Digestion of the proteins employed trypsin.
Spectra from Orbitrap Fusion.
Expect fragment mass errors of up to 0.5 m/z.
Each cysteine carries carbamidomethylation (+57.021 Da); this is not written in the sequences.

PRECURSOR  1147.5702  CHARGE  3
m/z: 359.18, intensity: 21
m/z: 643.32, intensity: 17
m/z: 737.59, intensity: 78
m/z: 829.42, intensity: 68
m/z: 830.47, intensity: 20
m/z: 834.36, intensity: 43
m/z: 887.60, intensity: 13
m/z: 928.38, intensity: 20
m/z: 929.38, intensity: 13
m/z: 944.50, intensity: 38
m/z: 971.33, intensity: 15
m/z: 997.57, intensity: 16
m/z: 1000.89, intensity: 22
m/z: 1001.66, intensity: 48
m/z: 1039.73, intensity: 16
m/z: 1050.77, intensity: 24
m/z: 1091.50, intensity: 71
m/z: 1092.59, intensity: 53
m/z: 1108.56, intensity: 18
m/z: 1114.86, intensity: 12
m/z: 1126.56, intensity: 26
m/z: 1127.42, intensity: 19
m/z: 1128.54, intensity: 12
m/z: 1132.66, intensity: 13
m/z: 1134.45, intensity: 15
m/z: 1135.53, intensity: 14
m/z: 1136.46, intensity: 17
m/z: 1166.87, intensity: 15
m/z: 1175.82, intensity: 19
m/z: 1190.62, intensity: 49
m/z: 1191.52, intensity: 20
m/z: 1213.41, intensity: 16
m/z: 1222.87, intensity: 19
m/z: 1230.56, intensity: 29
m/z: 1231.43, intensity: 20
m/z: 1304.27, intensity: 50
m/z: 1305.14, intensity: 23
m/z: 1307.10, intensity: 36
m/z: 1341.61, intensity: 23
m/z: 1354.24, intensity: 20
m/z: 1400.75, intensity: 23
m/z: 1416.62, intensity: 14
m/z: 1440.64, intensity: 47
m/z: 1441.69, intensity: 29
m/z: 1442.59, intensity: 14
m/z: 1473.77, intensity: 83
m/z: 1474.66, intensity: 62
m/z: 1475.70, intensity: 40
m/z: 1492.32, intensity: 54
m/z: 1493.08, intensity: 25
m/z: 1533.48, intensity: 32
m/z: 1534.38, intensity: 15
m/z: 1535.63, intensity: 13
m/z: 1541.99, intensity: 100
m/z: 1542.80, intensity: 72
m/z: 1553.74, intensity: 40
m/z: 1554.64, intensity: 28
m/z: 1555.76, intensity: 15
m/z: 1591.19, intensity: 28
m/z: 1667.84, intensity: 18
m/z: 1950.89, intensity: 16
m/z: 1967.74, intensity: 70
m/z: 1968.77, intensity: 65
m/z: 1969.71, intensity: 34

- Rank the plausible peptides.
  {"YISELEVYESQVLNNGEPSVVYVWNAVDPK": 0.99}

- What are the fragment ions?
  359.18 is y3 | 643.32 is y6 | 737.59 is y13++ | 829.42 is y7 | 834.36 is b7 | 887.60 is y16++ | 928.38 is y8 | 929.38 is y8 13C | 944.50 is y17++ | 997.57 is b8 | 1000.89 is y18++ | 1050.77 is y19++ | 1091.50 is y9 | 1092.59 is y9 13C | 1108.56 is b9-H2O | 1114.86 is y20++ | 1126.56 is b9 | 1127.42 is b9 13C | 1175.82 is b21++ | 1190.62 is y10 | 1191.52 is y10 13C | 1222.87 is y22++ | 1304.27 is y23++ | 1307.10 is b23++ | 1341.61 is b11 | 1440.64 is b12 | 1441.69 is b12 13C | 1473.77 is y13 | 1492.32 is b26++ | 1535.63 is b13-H2O | 1541.99 is b27++ | 1553.74 is b13 | 1554.64 is b13 13C | 1667.84 is b14 | 1950.89 is b17-NH3 | 1967.74 is b17 | 1968.77 is b17 13C

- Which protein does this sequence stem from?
  Pyridine nucleotide-disulfide oxidoreductase (B2M23_03330, A0AAC9W216), residues 308 to 337; number of other genes with the same peptide: 2.

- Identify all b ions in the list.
  b7, b8, b9, b11, b12, b13, b14, b17, b21, b23, b26 and b27.